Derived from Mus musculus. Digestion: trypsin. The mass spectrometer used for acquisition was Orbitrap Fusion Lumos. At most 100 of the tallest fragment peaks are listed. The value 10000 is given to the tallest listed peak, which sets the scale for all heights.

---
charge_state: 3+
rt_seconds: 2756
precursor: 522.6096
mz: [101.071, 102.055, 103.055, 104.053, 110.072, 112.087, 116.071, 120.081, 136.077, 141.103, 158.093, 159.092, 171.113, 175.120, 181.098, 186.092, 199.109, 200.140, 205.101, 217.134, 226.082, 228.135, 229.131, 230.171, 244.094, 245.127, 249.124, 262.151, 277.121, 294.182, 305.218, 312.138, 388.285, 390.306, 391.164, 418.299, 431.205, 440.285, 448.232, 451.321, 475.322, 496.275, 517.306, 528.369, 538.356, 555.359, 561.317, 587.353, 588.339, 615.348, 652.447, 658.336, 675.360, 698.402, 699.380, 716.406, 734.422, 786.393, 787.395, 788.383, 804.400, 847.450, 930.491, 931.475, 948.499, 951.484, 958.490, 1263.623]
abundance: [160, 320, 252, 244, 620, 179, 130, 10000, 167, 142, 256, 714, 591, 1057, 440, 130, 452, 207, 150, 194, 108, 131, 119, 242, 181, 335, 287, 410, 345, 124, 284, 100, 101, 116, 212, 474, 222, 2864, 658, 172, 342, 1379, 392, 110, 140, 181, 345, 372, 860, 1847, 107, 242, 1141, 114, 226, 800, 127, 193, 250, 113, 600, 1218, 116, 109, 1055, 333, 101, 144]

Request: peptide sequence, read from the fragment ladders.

For the precursor at m/z 522.6096 in charge state 3+, the neutral mass is 1564.807 Da.

From a start of water plus a proton (19.018), the y ions read from the C-terminal end:
y1 175.120: +156.102 = R
y2 262.151: +87.031 = S
y3 448.232: +186.081 = W
y4 561.317: +113.085 = L/I
y5 675.360: +114.043 = N
y6 804.400: +129.040 = E
Step from the final y ion to the whole peptide (MH+): 761.41 = an unresolved gap

These singly charged ions give only part of the sequence: <761.41>ENLWSR. L stands for leucine or isoleucine, which have the same mass.

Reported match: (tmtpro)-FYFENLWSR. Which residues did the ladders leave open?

(tmtpro)-FYF weighs 761.407, for the gap of 761.41.
Peptide mass: 1564.800 Da (calculated).

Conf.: very high
Peak labels: 175.120 [y1], 262.151 [y2], 448.232 [y3], 561.317 [y4], 675.360 [y5], 804.400 [y6], 615.348 [b2], 158.093 [y1-NH3], 245.127 [y2-NH3], 431.205 [y3-NH3], 658.336 [y5-NH3], 786.393 [y6-H2O], 587.353 [a2], 734.422 [a3], 200.140 [internal-NL-CO], 226.082 [internal-EN-H2O], 228.135 [internal-NL], 244.094 [internal-EN], 249.124 [internal-FE-CO], 277.121 [internal-FE], 391.164 [internal-FEN], 102.055 [E immonium], 112.087 [R-NH3 immonium], 120.081 [F immonium], 136.077 [Y immonium], 159.092 [W immonium], 305.218 [whole tag]